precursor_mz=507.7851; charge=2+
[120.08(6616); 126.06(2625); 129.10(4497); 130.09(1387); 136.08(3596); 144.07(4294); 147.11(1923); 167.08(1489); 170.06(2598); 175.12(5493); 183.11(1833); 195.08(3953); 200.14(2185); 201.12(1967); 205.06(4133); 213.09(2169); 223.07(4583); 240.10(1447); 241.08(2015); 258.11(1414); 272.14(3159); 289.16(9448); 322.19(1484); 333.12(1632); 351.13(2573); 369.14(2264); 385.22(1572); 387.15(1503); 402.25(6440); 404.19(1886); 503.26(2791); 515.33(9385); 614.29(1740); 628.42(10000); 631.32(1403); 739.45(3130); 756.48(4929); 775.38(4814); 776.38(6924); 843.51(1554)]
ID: [Acetyl]-ESQLLLNR, 0.90
Molecular formula: C43H75N13O15
Theoretical neutral mass: 1013.5506 Da
Error: +5.0 ppm
Explained intensity: 47%
Bond coverage: 7 of 7
Source protein: Laminin subunit alpha-3 (LAMA3, Q16787)
Residues: 1998-2005
Precursor neutral mass: 1013.556 Da
Order not fixed by the main ion series: none
Labelled peaks: 628.42: y5 | 289.16: y2 | 515.33: y4 | 402.25: y3 | 175.12: y1 | 756.48: y6 | 144.07: a1 | 272.14: y2-NH3 | 739.45: y6-NH3 | 369.14: b3-H2O | 241.08: b2-H2O | 385.22: y3-NH3 | 843.51: y7 | 387.15: b3

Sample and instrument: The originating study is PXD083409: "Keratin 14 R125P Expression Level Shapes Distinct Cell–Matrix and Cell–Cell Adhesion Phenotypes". The sample was taken from Homo sapiens. Cleavage enzyme: trypsin. MS used: Q Exactive HF.